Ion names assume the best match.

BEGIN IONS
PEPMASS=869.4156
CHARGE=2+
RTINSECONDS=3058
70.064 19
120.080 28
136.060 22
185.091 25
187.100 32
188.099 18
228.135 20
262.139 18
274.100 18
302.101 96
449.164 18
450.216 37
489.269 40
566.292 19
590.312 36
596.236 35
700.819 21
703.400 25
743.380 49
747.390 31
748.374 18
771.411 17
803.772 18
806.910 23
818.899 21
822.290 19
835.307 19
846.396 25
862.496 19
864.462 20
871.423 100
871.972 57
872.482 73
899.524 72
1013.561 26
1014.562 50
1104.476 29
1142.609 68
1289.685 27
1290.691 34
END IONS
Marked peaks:
262.139: y2
489.269: y5
590.312: y6
703.400: y7
899.524: y9
1013.561: y10
1142.609: y11
1289.685: y12
302.101: b3
449.164: b4
596.236: b5
822.290: b7-NH3
274.100: a3
228.135: int GAV
70.064: P immonium
120.080: F immonium
1290.691: y12 13C
Candidate: DGEFFENPVLTGAVDK (confident)
Molecular formula: C78H116N18O27 | Error: -5.2 ppm | Bonds covered: 9 of 15 | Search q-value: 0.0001 | From protein: 2,3-bisphosphoglycerate-independent phosphoglycerate mutase (gpmI, A0A7L9GM95) | Taxon: Pseudomonas taiwanensis | Measured neutral mass: 1736.817 Da | Order not shown by the fragments: D1-E3, P8-V9, G12-V14, D15-K16

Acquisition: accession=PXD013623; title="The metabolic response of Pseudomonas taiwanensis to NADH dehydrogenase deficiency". Sample origin: Pseudomonas taiwanensis. The study tests whether the three respiratory-chain NADH dehydrogenases of the obligate aerobe Pseudomonas taiwanensis are essential, and how knocking out their genes affects physiology and metabolism. Proteomes of wild type and knockout strains were sampled at early, mid and late exponential growth. Proteins were subjected to digestion with trypsin. Analysis was carried out on 6550 iFunnel Q-TOF LC/MS.